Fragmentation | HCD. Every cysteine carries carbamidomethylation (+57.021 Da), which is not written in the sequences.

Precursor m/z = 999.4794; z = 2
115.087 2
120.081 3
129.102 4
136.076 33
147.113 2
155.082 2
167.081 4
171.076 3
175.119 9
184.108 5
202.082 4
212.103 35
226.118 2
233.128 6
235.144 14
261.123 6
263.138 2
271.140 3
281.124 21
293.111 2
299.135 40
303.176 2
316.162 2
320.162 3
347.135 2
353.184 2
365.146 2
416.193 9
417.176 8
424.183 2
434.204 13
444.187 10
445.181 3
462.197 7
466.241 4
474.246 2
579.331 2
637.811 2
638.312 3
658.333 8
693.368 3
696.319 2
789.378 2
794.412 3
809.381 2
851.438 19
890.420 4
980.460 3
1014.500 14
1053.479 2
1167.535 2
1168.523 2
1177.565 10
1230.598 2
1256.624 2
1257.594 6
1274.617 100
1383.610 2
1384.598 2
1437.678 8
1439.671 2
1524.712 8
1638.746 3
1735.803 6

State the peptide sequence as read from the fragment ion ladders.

Precursor at m/z 999.4794 and 2+, hence neutral mass 1996.944 Da.

y ladder, starting at 19.018 for water plus a proton, read from the C-terminus:
y1 175.119: +156.101 = R
y2 303.176: +128.057 = Q
y3 466.241: +163.065 = Y
y5 693.368: +227.127 = a gap that may be A + R, or L/I + N, or Q + V (this step gives no order)
y6 794.412: +101.044 = T
y7 851.438: +57.026 = G
y8 1014.500: +163.062 = Y
y9 1177.565: +163.065 = Y
y10 1274.617: +97.052 = P
y11 1437.678: +163.061 = Y
y12 1524.712: +87.034 = S
y13 1638.746: +114.034 = N
y14 1735.803: +97.057 = P
Remaining mass between the last y ion and MH+: 262.15 = a gap that may be V + Y (this step gives no order)

These singly charged ions give only part of the sequence: [262.15 Da]PNSYPYYGT[227.127 Da]YQR.

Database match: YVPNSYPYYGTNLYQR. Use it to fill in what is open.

Gap 262.15 -> YV (262.132)
Gap 227.127 -> NL (227.127)
Its calculated mass is 1996.932 Da, and the precursor gives 1996.944.

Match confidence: firm, 99%
Peak assignments:
136.076  imm. Y
175.119  y1
184.108  int PN-CO
202.082  int NS
212.103  int PN
233.128  int YP-CO
235.144  a2
261.123  int YP
263.138  b2
281.124  int PNS-H2O
299.135  int PNS
303.176  y2
347.135  int NSY-H2O
365.146  int NSY
462.197  int PNSY
466.241  y3
637.811  y10++
638.312  y10++ iso1
693.368  y5
794.412  y6
851.438  y7
1014.500  y8
1177.565  y9
1257.594  y10-NH3
1274.617  y10
1437.678  y11
1524.712  y12
1638.746  y13
1735.803  y14